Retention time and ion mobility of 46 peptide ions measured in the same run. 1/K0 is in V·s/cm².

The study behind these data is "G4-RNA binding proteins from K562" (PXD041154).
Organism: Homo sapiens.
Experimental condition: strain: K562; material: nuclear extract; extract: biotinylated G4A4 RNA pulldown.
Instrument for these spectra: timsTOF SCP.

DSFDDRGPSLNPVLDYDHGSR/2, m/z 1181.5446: 26.2 min, 1/K0 1.192
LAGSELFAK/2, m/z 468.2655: 22.7 min, 1/K0 0.797
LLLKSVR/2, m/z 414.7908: 14.7 min, 1/K0 0.858
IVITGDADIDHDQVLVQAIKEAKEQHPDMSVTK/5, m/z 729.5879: 31.2 min, 1/K0 0.985
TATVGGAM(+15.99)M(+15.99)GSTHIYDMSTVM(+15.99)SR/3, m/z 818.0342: 19.7 min, 1/K0 1.016
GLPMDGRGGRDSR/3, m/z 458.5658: 9.5 min, 1/K0 0.771
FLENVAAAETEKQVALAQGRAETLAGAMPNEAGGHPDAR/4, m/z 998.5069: 33.5 min, 1/K0 1.180
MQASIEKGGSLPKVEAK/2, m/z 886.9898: 15.7 min, 1/K0 1.131
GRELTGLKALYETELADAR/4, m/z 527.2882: 30.0 min, 1/K0 0.827
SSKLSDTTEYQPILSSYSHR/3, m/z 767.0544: 22.7 min, 1/K0 0.987
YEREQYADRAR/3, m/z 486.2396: 8.1 min, 1/K0 0.770
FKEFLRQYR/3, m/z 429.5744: 17.5 min, 1/K0 0.756
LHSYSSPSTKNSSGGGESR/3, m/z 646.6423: 7.2 min, 1/K0 0.824
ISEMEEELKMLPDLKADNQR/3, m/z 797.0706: 30.8 min, 1/K0 1.032
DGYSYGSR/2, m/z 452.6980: 12.5 min, 1/K0 0.796
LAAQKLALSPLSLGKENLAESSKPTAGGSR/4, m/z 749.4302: 24.5 min, 1/K0 0.989
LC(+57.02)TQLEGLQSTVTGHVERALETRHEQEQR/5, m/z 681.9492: 30.8 min, 1/K0 0.879
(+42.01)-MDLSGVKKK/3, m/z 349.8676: 15.1 min, 1/K0 0.674
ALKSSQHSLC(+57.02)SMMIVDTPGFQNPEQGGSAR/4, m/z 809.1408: 27.2 min, 1/K0 0.922
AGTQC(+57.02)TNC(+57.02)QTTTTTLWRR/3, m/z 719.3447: 17.9 min, 1/K0 0.937
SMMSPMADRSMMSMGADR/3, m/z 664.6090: 25.6 min, 1/K0 0.842
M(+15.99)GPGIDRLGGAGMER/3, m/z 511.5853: 17.8 min, 1/K0 0.769
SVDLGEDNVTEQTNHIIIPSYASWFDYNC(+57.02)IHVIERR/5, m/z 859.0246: 38.3 min, 1/K0 1.013
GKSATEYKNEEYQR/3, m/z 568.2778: 8.6 min, 1/K0 0.801
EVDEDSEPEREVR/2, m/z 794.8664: 11.5 min, 1/K0 0.989
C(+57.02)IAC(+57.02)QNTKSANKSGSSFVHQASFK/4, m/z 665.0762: 14.1 min, 1/K0 0.908
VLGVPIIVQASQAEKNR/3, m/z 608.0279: 28.2 min, 1/K0 0.927
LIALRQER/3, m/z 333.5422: 13.7 min, 1/K0 0.675
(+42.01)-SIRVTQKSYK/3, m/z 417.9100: 12.7 min, 1/K0 0.725
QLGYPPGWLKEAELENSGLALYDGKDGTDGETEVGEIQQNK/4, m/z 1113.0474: 34.7 min, 1/K0 1.245
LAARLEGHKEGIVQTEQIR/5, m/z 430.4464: 15.1 min, 1/K0 0.758
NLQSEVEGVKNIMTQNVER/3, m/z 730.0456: 34.5 min, 1/K0 0.950
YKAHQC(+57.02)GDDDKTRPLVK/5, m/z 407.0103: 7.2 min, 1/K0 0.761
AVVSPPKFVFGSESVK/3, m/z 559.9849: 27.3 min, 1/K0 0.829
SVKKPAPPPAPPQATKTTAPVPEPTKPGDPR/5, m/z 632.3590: 13.6 min, 1/K0 0.946
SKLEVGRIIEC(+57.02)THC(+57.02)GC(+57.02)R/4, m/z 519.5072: 17.8 min, 1/K0 0.794
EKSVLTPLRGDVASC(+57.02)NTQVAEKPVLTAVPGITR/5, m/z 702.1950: 26.4 min, 1/K0 0.980
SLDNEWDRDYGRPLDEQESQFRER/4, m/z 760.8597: 24.5 min, 1/K0 0.958
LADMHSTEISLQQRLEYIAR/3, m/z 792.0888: 33.1 min, 1/K0 0.989
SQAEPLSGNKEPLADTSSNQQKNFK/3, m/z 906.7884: 15.7 min, 1/K0 1.101
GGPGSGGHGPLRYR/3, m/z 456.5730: 10.1 min, 1/K0 0.751
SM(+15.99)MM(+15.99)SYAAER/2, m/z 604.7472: 13.2 min, 1/K0 0.875
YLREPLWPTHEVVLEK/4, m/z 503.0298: 26.6 min, 1/K0 0.813
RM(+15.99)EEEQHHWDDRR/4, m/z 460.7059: 6.9 min, 1/K0 0.711
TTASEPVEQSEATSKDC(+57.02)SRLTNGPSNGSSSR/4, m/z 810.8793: 13.7 min, 1/K0 0.950
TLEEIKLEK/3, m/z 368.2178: 18.1 min, 1/K0 0.722